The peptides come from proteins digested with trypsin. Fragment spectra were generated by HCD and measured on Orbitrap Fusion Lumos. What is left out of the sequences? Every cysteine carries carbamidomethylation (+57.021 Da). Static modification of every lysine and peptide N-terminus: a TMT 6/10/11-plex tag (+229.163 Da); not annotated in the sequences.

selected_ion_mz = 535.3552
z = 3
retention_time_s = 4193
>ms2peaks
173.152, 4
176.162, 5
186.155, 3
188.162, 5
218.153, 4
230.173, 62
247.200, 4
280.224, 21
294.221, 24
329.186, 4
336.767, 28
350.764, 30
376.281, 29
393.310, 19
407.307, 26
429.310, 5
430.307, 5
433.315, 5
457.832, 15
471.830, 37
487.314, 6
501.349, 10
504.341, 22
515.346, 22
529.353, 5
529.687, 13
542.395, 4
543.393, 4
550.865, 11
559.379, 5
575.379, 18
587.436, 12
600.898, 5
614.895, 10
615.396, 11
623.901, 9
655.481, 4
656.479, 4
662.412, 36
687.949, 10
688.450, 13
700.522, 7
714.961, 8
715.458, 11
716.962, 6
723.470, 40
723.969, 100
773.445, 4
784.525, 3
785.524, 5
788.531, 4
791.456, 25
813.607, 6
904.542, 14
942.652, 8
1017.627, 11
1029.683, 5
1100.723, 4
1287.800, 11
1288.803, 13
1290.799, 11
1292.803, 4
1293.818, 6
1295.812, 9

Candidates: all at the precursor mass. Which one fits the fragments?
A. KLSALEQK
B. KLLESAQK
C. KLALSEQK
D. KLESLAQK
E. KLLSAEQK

Answer: B
In terms of matched b and y ions, the counts are 11 for A, 20 for B, 11 for C, 15 for D and 14 for E.

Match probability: 0.99
Interpreted peaks: {"y(1)": 376.281, "y(2)": 504.341, "y(3)": 575.379, "y(4)": 662.412, "y(5)": 791.456, "y(6)": 904.542, "y(7)": 1017.627, "b(1)": 587.436, "b(1)(2+)": 294.221, "b(2)": 700.522, "b(2)(2+)": 350.764, "b(3)": 813.607, "b(3)(2+)": 407.307, "b(4)": 942.652, "b(4)(2+)": 471.830, "b(5)": 1029.683, "b(5)(2+)": 515.346, "b(6)": 1100.723, "b(6)(2+)": 550.865, "b(7)(2+)": 614.895, "y(2)-NH3": 487.314, "y(5)-H2O": 773.445, "prec-H2O(3+)": 529.353, "prec-NH3(3+)": 529.687, "tag ion": 230.173, "b(7)(2+)+i": 615.396}